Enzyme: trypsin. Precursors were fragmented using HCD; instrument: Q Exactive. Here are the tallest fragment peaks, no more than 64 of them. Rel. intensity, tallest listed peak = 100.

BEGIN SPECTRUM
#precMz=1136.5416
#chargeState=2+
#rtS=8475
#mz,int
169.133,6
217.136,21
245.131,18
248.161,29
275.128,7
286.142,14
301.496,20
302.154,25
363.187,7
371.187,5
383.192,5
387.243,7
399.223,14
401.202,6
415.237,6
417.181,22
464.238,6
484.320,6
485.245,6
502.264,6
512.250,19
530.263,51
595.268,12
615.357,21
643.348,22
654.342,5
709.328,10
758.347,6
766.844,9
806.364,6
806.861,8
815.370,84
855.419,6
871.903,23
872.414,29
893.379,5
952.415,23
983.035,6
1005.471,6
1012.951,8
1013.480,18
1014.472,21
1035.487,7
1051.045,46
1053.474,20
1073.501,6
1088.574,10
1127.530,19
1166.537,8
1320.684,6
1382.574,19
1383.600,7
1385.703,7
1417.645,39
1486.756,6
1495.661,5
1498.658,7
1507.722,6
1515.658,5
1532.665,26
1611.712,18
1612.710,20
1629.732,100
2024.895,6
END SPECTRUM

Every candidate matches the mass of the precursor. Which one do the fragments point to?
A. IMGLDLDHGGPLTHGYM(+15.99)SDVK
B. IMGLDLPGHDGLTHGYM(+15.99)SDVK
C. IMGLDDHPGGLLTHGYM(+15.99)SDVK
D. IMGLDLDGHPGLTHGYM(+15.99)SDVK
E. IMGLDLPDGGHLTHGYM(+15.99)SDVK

E. Matches among the b and y ions: 15 for A, 17 for B, 13 for C, 15 for D and 20 for E.

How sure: 99%
Annotation: a2 217.14 | b2 245.13 | b3 302.15 | internal LPDG 383.19 | a4 387.24 | internal GLDL 399.22 | b4 415.24 | internal MGLD 417.18 | b5-H2O 512.25 | b5 530.26 | y5 595.27 | b6 643.35 | y13²⁺ 709.33 | y6 758.35 | y14²⁺ 766.84 | y15-H2O²⁺ 806.36 | y15-NH3²⁺ 806.86 | y7 815.37 | b8 855.42 | y16²⁺ 871.90 | y8 952.42 | y19-H2O²⁺ 1005.47 | y19²⁺ 1014.47 | y9 1053.47 | precursor-H2O²⁺ 1127.53 | y10 1166.54 | b13 1320.68 | y13 1417.65 | y14-NH3 1515.66 | y14 1532.67 | y15-H2O 1611.71 | y15-NH3 1612.71 | y15 1629.73